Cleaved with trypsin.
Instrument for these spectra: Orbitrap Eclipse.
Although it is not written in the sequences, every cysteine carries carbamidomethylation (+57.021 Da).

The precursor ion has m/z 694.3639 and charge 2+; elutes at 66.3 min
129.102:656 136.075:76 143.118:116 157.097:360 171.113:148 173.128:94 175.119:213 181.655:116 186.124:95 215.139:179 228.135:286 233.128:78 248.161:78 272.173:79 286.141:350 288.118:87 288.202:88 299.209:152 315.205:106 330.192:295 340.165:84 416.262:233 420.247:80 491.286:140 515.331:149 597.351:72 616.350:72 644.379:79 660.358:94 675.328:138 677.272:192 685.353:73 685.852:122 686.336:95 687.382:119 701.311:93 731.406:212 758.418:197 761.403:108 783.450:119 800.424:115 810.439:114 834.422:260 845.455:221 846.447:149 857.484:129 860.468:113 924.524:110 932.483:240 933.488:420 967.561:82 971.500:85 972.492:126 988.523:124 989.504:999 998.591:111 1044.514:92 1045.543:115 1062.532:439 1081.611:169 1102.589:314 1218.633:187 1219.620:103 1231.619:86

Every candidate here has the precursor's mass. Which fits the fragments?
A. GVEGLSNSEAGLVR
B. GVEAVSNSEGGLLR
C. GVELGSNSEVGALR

Answer: C
Matching b and y ions: 11 for A, 11 for B and 13 for C.

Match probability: 99%
Marked peaks: 989.504 y10, 129.102 a2, 157.097 b2, 286.141 b3, 1102.589 y11, 932.483 y9, 416.262 y4, 845.455 y8, 175.119 y1, 731.406 y7, 515.331 y5, 972.492 y10-NH3, 685.852 precursor-NH3++, 288.202 y2, 1231.619 y12, 971.500 y10-H2O, 644.379 y6, 685.353 precursor-H2O++
Probably co-isolated: VAGVEVDDIAATTK, 2+, precursor 694.87. Ions: 171.113 b2, 228.135 b3, 248.161 y2, 420.247 y4, 491.286 y5, 834.422 y8, 933.488 y9, 1062.532 y10